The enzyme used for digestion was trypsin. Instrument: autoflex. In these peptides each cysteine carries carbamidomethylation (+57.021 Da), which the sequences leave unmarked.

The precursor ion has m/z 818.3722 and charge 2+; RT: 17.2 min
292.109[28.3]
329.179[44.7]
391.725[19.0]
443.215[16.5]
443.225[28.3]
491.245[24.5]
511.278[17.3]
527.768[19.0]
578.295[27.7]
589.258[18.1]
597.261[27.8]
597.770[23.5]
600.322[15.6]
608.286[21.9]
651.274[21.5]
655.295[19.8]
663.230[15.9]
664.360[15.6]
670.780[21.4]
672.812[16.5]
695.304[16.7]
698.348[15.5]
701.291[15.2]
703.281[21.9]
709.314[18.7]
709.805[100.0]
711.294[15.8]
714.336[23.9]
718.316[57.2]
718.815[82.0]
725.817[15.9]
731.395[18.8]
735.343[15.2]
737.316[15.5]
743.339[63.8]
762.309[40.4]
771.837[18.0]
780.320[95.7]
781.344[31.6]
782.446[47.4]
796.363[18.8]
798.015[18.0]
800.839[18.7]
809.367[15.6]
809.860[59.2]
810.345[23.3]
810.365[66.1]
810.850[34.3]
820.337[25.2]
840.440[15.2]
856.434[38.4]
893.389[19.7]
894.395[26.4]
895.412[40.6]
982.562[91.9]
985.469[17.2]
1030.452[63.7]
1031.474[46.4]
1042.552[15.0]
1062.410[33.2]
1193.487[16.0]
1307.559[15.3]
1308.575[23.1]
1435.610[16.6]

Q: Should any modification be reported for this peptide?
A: Modifications to report: none.

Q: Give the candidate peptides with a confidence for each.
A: SIQNYHLECNETK, almost certain, 99%

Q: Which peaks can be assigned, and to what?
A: 491.25 [y4], 651.27 [y5], 780.32 [y6], 893.39 [y7], 1030.45 [y8], 597.26 [y9(2+)], 1307.56 [y10], 1435.61 [y11], 718.32 [y11(2+)], 329.18 [b3], 443.23 [b4], 743.34 [b6], 856.43 [b7], 985.47 [b8], 762.31 [y6-H2O], 709.31 [y11-H2O(2+)], 709.81 [y11-NH3(2+)], 589.26 [b5-NH3], 809.37 [precursor-H2O(2+)], 809.86 [precursor-NH3(2+)], 718.82 [y11(2+)+i], 810.37 [precursor-NH3(2+)+i]